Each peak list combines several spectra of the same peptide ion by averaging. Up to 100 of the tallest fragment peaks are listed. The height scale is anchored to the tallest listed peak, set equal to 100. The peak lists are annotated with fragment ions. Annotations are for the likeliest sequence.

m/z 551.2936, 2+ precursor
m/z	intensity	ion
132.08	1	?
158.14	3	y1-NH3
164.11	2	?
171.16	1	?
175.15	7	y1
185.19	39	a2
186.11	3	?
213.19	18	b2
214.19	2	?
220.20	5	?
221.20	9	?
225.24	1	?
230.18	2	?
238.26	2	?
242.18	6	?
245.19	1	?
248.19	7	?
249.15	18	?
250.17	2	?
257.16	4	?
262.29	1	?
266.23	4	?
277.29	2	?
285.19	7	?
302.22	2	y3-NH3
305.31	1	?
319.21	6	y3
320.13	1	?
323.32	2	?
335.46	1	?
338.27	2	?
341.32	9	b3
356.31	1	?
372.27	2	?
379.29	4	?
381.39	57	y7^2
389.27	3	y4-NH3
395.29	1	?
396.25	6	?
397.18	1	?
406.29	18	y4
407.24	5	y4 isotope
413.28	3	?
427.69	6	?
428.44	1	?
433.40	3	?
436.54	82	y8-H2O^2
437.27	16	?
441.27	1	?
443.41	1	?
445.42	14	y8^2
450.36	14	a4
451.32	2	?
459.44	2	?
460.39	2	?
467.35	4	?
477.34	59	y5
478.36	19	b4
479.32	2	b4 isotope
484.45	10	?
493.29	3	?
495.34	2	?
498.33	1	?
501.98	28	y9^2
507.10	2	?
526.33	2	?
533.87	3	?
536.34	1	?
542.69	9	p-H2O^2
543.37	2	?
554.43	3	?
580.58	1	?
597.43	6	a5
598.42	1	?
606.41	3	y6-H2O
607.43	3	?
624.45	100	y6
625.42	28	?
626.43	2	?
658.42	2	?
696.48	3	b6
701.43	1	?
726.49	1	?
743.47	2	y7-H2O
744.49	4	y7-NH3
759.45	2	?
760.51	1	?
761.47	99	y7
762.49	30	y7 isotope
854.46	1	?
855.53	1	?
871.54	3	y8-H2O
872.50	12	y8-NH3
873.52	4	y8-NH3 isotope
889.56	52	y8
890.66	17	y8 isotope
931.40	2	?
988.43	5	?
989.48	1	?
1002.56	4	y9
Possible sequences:
#1 VLQHFASGSR, probability 0.99
Mods: none; Theoretical neutral mass: 1100.5727 Da; Intensity explained: 76%; Order taken from the database: G8-S9

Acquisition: Origin (species): Zea mays. MS/MS fragmentation: HCD. MS2 resolution: low (0.5 m/z tolerance).